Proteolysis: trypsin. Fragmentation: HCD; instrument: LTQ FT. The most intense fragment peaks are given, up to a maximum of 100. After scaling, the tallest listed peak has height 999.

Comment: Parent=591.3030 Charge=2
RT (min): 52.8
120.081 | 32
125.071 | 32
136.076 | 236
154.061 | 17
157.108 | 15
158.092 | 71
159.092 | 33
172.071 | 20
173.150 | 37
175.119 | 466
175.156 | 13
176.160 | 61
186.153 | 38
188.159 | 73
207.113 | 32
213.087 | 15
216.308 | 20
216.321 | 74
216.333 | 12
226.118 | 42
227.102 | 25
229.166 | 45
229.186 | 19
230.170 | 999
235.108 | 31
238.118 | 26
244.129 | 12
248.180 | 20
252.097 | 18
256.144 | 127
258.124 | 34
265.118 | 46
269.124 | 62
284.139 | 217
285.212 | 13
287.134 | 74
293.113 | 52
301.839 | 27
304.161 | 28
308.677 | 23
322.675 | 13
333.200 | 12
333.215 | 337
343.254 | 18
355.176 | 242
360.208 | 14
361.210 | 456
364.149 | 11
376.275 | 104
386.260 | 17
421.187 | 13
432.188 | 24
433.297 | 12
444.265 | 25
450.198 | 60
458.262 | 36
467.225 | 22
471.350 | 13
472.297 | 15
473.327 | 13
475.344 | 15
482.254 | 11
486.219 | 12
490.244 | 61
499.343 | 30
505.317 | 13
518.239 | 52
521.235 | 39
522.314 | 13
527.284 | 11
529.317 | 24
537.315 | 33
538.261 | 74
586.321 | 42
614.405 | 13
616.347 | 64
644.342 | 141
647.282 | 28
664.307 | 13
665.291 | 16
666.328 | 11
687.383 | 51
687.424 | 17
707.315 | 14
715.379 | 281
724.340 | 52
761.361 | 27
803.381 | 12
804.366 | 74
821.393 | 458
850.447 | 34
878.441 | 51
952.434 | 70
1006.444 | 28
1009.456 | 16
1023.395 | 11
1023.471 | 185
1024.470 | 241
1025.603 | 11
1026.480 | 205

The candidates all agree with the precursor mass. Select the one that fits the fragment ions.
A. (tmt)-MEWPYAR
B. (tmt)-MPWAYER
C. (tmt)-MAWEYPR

Select B ((tmt)-MPWAYER).

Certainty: 99%
Assignments: y1 +R at 175.12 | y2 +E at 304.16 | y3 +Y at 467.23 | y4 +A at 538.26 | y5 +W at 724.34 | y6 +P at 821.39 | b1 +(tmt)-M at 361.21 | b2 +P at 458.26 | b3 +W at 644.34 | b4 +A at 715.38 | b5 +Y at 878.44 | y1-H2O at 157.11 | y1-NH3 at 158.09 | y2-NH3 at 287.13 | y3-NH3 at 450.20 | y4-NH3 at 521.24 | y5-NH3 at 707.32 | y6-H2O at 803.38 | y6-NH3 at 804.37 | a1 at 333.22 | a3 at 616.35 | a4 at 687.38 | a5 at 850.45 | internal AY-CO at 207.11 | internal AY at 235.11 | internal PW-CO at 256.14 | internal WA at 258.12 | internal YE-CO at 265.12 | internal PW at 284.14 | internal YE at 293.11 | internal PWA at 355.18 | internal AYE at 364.15 | internal WAY at 421.19 | internal PWAY at 518.24 | internal PWAYE at 647.28 | immonium Y at 136.08 | immonium W at 159.09 | cleaved tag at 230.17